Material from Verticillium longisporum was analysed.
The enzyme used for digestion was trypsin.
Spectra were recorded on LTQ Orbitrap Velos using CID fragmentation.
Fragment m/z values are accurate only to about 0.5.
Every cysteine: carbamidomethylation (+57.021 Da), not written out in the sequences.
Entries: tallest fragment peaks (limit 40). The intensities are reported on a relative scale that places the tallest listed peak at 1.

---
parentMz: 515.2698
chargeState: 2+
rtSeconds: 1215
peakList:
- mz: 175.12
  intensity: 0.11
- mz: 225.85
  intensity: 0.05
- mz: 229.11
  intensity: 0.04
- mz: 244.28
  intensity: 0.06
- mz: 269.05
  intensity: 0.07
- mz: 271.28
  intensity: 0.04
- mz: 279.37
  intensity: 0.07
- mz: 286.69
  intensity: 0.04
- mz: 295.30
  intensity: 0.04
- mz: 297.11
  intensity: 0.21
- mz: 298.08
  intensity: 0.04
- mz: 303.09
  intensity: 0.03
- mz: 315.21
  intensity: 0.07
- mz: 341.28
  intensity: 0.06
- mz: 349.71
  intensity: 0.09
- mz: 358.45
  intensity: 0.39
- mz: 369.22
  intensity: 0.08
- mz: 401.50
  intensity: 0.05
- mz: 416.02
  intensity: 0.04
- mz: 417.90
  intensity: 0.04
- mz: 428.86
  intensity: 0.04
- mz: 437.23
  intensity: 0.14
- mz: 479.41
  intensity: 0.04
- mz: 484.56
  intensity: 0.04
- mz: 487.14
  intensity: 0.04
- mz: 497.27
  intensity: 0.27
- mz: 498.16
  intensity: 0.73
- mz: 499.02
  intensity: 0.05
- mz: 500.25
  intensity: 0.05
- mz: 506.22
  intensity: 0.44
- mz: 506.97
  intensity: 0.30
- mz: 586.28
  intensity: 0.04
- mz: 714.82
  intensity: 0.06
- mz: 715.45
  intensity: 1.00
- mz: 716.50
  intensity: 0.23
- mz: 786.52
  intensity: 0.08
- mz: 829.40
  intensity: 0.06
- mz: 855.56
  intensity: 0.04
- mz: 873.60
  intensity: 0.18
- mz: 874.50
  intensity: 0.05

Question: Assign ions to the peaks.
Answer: 175.12 (y1 +R); 715.45 (y7); 358.45 (y7(2+)); 786.52 (y8 +A); 873.60 (y9 +S); 437.23 (y9(2+)); 244.28 (b3 +GVS); 315.21 (b4 +A); 271.28 (y2-NH3); 341.28 (y3-H2O); 297.11 (b4-H2O); 506.22 (parent-H2O(2+)); 716.50 (y7+i); 874.50 (y9+i)

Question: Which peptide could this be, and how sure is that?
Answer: GVSAPSDGALR (prob. 99%)

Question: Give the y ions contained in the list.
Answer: y1, y7, y8 and y9.

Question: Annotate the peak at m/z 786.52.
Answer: The ion y8 gives the peak at m/z 786.52; it corresponds to the last 8 residues (APSDGALR), charge 1+.

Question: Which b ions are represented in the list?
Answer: b3 and b4.